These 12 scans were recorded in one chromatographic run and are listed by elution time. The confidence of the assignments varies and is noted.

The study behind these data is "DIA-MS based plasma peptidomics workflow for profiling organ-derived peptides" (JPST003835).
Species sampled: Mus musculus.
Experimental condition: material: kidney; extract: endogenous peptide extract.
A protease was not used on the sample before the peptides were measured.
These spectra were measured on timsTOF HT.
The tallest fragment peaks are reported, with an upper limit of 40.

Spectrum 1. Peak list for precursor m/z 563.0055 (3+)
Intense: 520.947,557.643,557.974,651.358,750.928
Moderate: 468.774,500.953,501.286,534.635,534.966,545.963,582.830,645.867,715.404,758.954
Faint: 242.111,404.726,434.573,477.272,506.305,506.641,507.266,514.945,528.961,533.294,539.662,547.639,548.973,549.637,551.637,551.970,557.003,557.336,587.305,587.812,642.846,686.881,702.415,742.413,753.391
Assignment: AVLLPKKTESHHKAK, 90%
Calculated mass: 1685.9941 Da; Mass error: +0.4 ppm; Measured neutral mass: 1685.995 Da
Annotated peaks: 533.294 [y9(2+)] | 645.867 [y11(2+)] | 702.415 [y12(2+)] | 758.954 [y13(2+)] | 506.305 [y13(3+)] | 557.003 [prec-H2O(3+)] | 557.336 [prec-NH3(3+)] | 506.641 [y13(3+) isotope]

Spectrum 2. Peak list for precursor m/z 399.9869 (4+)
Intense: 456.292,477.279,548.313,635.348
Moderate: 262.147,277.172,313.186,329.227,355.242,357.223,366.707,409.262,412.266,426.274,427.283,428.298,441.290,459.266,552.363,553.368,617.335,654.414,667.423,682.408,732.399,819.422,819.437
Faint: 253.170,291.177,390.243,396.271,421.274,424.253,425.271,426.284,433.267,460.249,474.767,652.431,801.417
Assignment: VVRTPPKSPSASKSR, 99%
Calculated mass: 1595.9107 Da; Mass error: +4.8 ppm; Source protein: Microtubule-associated protein tau (Mapt, P10637); Position in protein: 520-534; Organism: Mus musculus; Measured neutral mass: 1595.918 Da
Annotated peaks: 262.147 [y2] | 390.243 [y3] | 477.279 [y4] | 548.313 [y5] | 635.348 [y6] | 732.399 [y7] | 366.707 [y7(2+)] | 819.437 [y8] | 355.242 [b3] | 456.292 [b4] | 277.172 [b5(2+)] | 433.267 [b8(2+)] | 459.266 [y4-H2O] | 460.249 [y4-NH3] | 617.335 [y6-H2O] | 801.417 [y8-H2O] | 424.253 [b8-H2O(2+)] | 428.298 [a4] | 313.186 [int. PKS] | 357.223 [int. VRT]

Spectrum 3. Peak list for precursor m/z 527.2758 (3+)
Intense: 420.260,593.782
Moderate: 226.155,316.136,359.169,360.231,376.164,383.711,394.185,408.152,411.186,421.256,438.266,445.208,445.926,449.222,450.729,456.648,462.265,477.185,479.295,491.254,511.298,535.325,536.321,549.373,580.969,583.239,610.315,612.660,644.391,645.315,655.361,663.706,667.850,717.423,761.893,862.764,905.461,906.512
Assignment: STGPSEPGGFKPPPKP, 90%
Calculated mass: 1578.8042 Da; Mass error: +0.9 ppm; Source protein: Large ribosomal subunit protein bL19m (Mrpl19, Q9D338); Position in protein: 45-60; Organism: Mus musculus; Measured neutral mass: 1578.806 Da
Annotated peaks: 438.266 [y4] | 535.325 [y5] | 511.298 [y10(2+)] | 667.850 [y13(2+)] | 226.155 [y2-H2O] | 420.260 [y4-H2O]

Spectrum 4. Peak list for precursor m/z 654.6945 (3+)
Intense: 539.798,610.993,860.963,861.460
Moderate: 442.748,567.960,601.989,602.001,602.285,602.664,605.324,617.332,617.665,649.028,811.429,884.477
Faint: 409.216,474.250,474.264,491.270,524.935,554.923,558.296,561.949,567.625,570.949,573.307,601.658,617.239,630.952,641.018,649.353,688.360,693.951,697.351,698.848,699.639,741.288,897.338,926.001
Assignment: IQVYSRHPPENGKPNIL, 90%
Calculated mass: 1961.0483 Da; Mass error: +6.8 ppm; Source protein: Beta-2-microglobulin (B2m, P01887); Position in protein: 27-43; Organism: Mus musculus; Measured neutral mass: 1961.062 Da
Annotated peaks: 811.429 [y14(2+)] | 860.963 [y15(2+)] | 884.477 [b7] | 442.748 [b7(2+)] | 491.270 [b8(2+)] | 539.798 [b9(2+)] | 573.307 [b5-H2O] | 861.460 [y15(2+) isotope]

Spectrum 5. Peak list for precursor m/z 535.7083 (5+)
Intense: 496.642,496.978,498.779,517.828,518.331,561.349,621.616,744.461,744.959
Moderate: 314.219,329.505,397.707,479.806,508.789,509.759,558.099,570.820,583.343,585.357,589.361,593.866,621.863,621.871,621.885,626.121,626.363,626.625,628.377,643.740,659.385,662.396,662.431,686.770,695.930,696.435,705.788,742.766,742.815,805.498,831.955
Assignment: [+42.0106]-MEEEGKKGKKPGIVSPFKRVFLK, 90%
Calculated mass: 2673.5040 Da; Mass error: +0.4 ppm; Source protein: Cerebral cavernous malformations protein 2 homolog (Ccm2, Q8K2Y9); Position in protein: 1-23; Organism: Mus musculus; Measured neutral mass: 2673.505 Da
Annotated peaks: 662.431 [y5] | 517.828 [y8(2+)] | 561.349 [y9(2+)] | 695.930 [y12(2+)] | 744.461 [y13(2+)] | 496.642 [y13(3+)] | 643.740 [y17(3+)] | 314.219 [int. GKK] | 496.978 [y13(3+) isotope] | 518.331 [y8(2+) isotope] | 696.435 [y12(2+) isotope] | 744.959 [y13(2+) isotope]

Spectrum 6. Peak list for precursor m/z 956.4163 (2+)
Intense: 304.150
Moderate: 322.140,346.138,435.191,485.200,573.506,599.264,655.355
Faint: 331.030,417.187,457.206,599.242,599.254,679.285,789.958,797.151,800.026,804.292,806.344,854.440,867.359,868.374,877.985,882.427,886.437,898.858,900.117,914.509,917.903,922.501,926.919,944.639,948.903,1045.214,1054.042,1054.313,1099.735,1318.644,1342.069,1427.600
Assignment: SAYYNPGNPHNVYMPTS, 90%
Calculated mass: 1910.8257 Da; Mass error: -4.0 ppm; Source protein: WW domain-binding protein 2 (Wbp2, P97765); Position in protein: 229-245; Organism: Mus musculus; Measured neutral mass: 1910.818 Da
Annotated peaks: 304.150 [y3] | 435.191 [y4] | 322.140 [b3] | 485.200 [b4] | 599.242 [b5] | 867.359 [b8] | 868.374 [y15-H2O(2+)] | 599.254 [b11-H2O(2+)] | 457.206 [a4]

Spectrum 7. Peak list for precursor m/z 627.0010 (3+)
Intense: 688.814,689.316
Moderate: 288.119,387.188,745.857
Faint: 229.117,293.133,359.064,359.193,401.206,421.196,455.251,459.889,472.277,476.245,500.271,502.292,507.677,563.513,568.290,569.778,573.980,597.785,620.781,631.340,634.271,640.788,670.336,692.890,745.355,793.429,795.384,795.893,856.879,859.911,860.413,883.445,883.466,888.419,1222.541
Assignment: IGQQLAHQMQLEGGKQL, 90%
Calculated mass: 1877.9782 Da; Mass error: +1.6 ppm; Source protein: Ribosome biogenesis protein SLX9 homolog (Slx9, P58468); Position in protein: 203-219; Organism: Mus musculus; Measured neutral mass: 1877.981 Da
Annotated peaks: 502.292 [y5] | 631.340 [y6] | 670.336 [y12(2+)] | 883.445 [y16(2+)]

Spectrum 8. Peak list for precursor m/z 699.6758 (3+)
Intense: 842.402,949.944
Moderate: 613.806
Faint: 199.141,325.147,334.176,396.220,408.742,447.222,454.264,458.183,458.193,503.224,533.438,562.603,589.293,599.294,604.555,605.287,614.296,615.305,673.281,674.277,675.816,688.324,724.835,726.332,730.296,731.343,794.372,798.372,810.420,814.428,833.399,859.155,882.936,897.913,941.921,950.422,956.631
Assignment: VVSQPASSDPHRSPFGNPFA, 60%; or something unlisted, 40%
Measured neutral mass: 2096.006 Da
Annotated peaks: 334.176 [y3] | 613.806 [y11(2+)] | 842.402 [y16(2+)] | 949.944 [y18(2+)] | 199.141 [b2] | 605.287 [y11-NH3(2+)] | 833.399 [y16-H2O(2+)] | 897.913 [y17-NH3(2+)] | 396.220 [b4-H2O]

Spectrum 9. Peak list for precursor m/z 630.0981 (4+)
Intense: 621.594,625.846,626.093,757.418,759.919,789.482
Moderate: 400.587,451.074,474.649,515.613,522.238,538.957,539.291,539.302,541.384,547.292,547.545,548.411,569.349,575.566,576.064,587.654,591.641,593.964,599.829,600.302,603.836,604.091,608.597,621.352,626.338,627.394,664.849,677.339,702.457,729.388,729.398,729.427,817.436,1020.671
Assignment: RWLLGMKNNQSKSANSTLRLLS, 90%
Calculated mass: 2516.3646 Da; Mass error: -0.5 ppm; Source protein: Sister chromatid cohesion protein PDS5 homolog A (Pds5a, Q6A026); Position in protein: 843-864; Organism: Mus musculus; Measured neutral mass: 2516.363 Da
Annotated peaks: 702.457 [y6] | 789.482 [y7] | 759.919 [y14(2+)] | 587.654 [y16(3+)] | 569.349 [b4] | 757.418 [b6] | 664.849 [b11(2+)] | 538.957 [b14(3+)] | 729.388 [b19(3+)] | 729.427 [a6] | 625.846 [prec-NH3(4+)] | 539.291 [b14(3+) isotope] | 626.093 [prec-NH3(4+) isotope]

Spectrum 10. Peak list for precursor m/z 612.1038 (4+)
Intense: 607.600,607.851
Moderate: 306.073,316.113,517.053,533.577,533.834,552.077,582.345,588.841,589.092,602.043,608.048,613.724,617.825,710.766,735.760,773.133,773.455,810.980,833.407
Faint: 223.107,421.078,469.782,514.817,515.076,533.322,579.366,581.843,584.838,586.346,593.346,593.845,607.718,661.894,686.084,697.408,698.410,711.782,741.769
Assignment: EGEPGKKVNLAELFKGKKGVLFG, 60%; or something unlisted, 40%
Measured neutral mass: 2444.386 Da
Annotated peaks: 223.107 [y2] | 661.894 [y12(2+)] | 697.408 [y13(2+)] | 810.980 [y15(2+)] | 710.766 [y20(3+)] | 533.322 [y20(4+)] | 316.113 [b3] | 741.769 [b21(3+)] | 617.825 [b12-H2O(2+)] | 607.600 [prec-H2O(4+)] | 607.851 [prec-NH3(4+)] | 533.577 [y20(4+) isotope]

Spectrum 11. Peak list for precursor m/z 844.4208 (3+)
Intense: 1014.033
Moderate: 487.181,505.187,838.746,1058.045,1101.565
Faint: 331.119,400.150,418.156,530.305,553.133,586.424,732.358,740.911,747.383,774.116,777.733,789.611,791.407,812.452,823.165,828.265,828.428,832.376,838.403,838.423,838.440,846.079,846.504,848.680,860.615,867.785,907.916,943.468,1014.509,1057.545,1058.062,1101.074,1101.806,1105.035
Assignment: SDQSSPEIDEDRIPNSLLKSTLS, 60%; or something unlisted, 40%
Measured neutral mass: 2530.241 Da
Annotated peaks: 530.305 [y10(2+)] | 1014.033 [y18(2+)] | 1057.545 [y19(2+)] | 1101.074 [y20(2+)] | 331.119 [b3] | 418.156 [b4] | 505.187 [b5] | 400.150 [b4-H2O] | 487.181 [b5-H2O] | 838.423 [prec-H2O(3+)] | 838.746 [prec-NH3(3+)]

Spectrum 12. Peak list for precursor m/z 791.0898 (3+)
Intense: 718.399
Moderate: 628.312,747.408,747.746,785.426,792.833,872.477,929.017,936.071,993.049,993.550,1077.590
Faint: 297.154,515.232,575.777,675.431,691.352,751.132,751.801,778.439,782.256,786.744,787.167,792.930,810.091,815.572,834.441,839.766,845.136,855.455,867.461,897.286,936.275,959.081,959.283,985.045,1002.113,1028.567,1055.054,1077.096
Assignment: MSPAQLGTTIYKEFEKRKML, 90%
Calculated mass: 2370.2440 Da; Mass error: +1.5 ppm; Source protein: Succinate--CoA ligase [ADP/GDP-forming] subunit alpha, mitochondrial (Suclg1, Q9WUM5); Position in protein: 327-346; Organism: Mus musculus; Measured neutral mass: 2370.248 Da
Annotated peaks: 675.431 [y5] | 872.477 [y14(2+)] | 929.017 [y15(2+)] | 993.049 [y16(2+)] | 1028.567 [y17(2+)] | 1077.096 [y18(2+)] | 718.399 [y18(3+)] | 747.408 [y19(3+)] | 515.232 [b5] | 628.312 [b6] | 1055.054 [b18(2+)] | 785.426 [prec-NH3(3+)] | 297.154 [int. PAQ] | 747.746 [y19(3+) isotope] | 993.550 [y16(2+) isotope]